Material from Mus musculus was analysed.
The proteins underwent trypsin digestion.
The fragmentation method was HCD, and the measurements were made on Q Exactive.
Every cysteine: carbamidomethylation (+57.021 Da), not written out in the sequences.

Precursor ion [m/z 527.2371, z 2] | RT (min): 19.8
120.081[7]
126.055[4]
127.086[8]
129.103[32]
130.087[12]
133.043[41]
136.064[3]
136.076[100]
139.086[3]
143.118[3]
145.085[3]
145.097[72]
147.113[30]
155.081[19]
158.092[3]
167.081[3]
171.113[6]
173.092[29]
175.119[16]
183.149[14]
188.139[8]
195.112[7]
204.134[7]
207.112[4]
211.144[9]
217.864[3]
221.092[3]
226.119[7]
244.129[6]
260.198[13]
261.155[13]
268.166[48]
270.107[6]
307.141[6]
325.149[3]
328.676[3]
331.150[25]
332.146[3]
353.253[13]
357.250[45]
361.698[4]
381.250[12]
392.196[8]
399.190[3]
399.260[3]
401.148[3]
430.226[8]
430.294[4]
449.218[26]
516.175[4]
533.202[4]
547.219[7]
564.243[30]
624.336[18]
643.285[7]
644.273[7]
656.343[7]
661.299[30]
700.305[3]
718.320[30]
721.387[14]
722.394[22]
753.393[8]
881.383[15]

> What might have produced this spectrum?
#1 TAYGPN(deam)GMNK (confidence 0.99)

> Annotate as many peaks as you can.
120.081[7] [unassigned]
126.055[4] [unassigned]
127.086[8] [unassigned]
129.103[32] [y1-H2O+]
130.087[12] [y1-NH3+]
133.043[41] [unassigned]
136.064[3] [unassigned]
136.076[100] [immonium Y]
139.086[3] [unassigned]
143.118[3] [unassigned]
145.085[3] [unassigned]
145.097[72] [a2+]
147.113[30] [y1+]
155.081[19] [b2-H2O+]
158.092[3] [unassigned]
167.081[3] [unassigned]
171.113[6] [unassigned]
173.092[29] [b2+]
175.119[16] [unassigned]
183.149[14] [unassigned]
188.139[8] [unassigned]
195.112[7] [unassigned]
204.134[7] [unassigned]
207.112[4] [unassigned]
211.144[9] [unassigned]
217.864[3] [unassigned]
221.092[3] [int YG]
226.119[7] [unassigned]
244.129[6] [y2-NH3+]
260.198[13] [unassigned]
261.155[13] [y2+]
268.166[48] [unassigned]
270.107[6] [int GPN(deam)]
307.141[6] [unassigned]
325.149[3] [unassigned]
328.676[3] [unassigned]
331.150[25] [y6++]
332.146[3] [unassigned]
353.253[13] [unassigned]
357.250[45] [unassigned]
361.698[4] [unassigned]
381.250[12] [unassigned]
392.196[8] [y3+]
399.190[3] [unassigned]
399.260[3] [unassigned]
401.148[3] [int PN(deam)GM]
430.226[8] [unassigned]
430.294[4] [unassigned]
449.218[26] [y4+]
516.175[4] [unassigned]
533.202[4] [unassigned]
547.219[7] [y5-NH3+]
564.243[30] [y5+]
624.336[18] [unassigned]
643.285[7] [unassigned]
644.273[7] [b7-H2O+]
656.343[7] [unassigned]
661.299[30] [y6+]
700.305[3] [unassigned]
718.320[30] [y7+]
721.387[14] [unassigned]
722.394[22] [unassigned]
753.393[8] [unassigned]
881.383[15] [y8+]

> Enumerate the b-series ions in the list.
b2.

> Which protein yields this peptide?
T-complex protein 1 subunit theta (Cct8, P42932), residues 45 to 54; the same sequence is also encoded elsewhere (other genes: 1).